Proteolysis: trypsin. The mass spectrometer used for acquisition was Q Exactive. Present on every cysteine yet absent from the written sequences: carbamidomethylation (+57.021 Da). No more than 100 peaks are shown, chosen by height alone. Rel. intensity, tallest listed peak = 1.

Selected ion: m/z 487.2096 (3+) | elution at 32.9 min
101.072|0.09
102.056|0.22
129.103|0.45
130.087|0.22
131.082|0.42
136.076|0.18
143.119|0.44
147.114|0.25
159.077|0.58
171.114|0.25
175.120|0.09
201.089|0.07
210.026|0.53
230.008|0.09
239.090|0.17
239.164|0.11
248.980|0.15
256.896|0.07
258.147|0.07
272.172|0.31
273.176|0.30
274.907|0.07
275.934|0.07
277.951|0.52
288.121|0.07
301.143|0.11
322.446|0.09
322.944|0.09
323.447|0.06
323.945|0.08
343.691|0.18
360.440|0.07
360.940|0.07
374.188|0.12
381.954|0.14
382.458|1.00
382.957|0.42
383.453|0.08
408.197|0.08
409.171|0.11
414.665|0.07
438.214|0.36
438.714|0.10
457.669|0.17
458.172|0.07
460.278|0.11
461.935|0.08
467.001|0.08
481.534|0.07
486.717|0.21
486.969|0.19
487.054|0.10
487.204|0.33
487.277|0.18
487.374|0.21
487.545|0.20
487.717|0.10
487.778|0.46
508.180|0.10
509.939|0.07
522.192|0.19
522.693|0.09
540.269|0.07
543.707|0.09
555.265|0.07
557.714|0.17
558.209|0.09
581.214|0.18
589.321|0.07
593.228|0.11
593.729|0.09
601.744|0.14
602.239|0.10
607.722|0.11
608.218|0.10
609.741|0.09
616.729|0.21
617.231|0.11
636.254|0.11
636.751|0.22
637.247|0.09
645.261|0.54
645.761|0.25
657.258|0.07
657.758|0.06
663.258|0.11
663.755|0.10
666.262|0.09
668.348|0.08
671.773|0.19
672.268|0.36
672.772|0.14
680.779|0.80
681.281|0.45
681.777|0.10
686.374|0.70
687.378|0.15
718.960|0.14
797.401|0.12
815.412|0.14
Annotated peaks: {"147.114": "y1", "609.741": "y11++", "645.261": "y12++", "680.779": "y13++", "171.114": "b2", "129.103": "y1-H2O", "130.087": "y1-NH3", "258.147": "y2-NH3", "636.254": "y12-H2O++", "636.751": "y12-NH3++", "671.773": "y13-H2O++", "672.268": "y13-NH3++", "143.119": "a2", "481.534": "prec-NH3+++", "101.072": "immonium Q", "102.056": "immonium E", "136.076": "immonium Y", "637.247": "y12-NH3++ isotope", "645.761": "y12++ isotope", "672.772": "y13-NH3++ isotope", "681.281": "y13++ isotope", "681.777": "y13++ 2nd isotope"}
ID: VAANYAGNDEAAQK with a calcium ion in place of two protons (+37.947 Da) (unlocalised)
Estimated confidence: 0.40
Competing matches: another sequence or form (confidence 0.60)
Measured neutral mass: 1458.607 Da